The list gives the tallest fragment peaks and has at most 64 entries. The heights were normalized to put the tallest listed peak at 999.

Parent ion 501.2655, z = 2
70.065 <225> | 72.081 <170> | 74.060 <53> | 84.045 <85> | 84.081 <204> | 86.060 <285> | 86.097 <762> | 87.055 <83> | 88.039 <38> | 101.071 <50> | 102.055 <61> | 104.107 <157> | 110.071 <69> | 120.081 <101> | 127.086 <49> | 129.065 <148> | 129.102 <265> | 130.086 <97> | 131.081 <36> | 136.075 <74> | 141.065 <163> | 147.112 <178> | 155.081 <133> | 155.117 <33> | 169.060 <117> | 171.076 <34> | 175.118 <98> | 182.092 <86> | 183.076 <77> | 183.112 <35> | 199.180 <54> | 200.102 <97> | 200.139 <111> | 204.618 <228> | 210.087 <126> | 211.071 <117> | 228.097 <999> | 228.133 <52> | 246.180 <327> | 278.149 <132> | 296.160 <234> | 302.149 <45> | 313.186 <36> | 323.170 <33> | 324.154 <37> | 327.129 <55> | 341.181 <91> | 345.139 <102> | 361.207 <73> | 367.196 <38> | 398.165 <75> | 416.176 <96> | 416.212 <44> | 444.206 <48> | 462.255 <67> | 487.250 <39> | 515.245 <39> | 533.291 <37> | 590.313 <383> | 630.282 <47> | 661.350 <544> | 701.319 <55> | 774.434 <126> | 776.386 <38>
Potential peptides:
* [+42.0106]-ANIAGATDVK 55%
Observed mass: 1000.516 Da
Fragment matches:
- 72.08: immonium V
- 74.06: immonium T
- 84.08: immonium K-NH3
- 86.06: a1
- 86.10: immonium L/I
- 87.06: immonium N
- 88.04: immonium D
- 101.07: int. AG-CO
- 129.07: int. AG
- 129.10: y1-H2O
- 130.09: y1-NH3
- 147.11: y1
- 200.10: a2
- 200.14: int. NI-CO
- 210.09: b2-H2O
- 211.07: b2-NH3
- 228.10: b2
- 228.13: int. NI
- 246.18: y2
- 313.19: a3
- 323.17: b3-H2O
- 324.15: b3-NH3
- 341.18: b3
- 345.14: int. GATD
- 361.21: y3
- 462.26: y4
- 533.29: y5
- 590.31: y6
- 661.35: y7
- 774.43: y8

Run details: The sample is from Mus musculus. The sample: genotype: wild type; treatment: anti-MCCA antibody pull-down. The sample was digested using trypsin. Instrument: Q Exactive; fragmentation: HCD.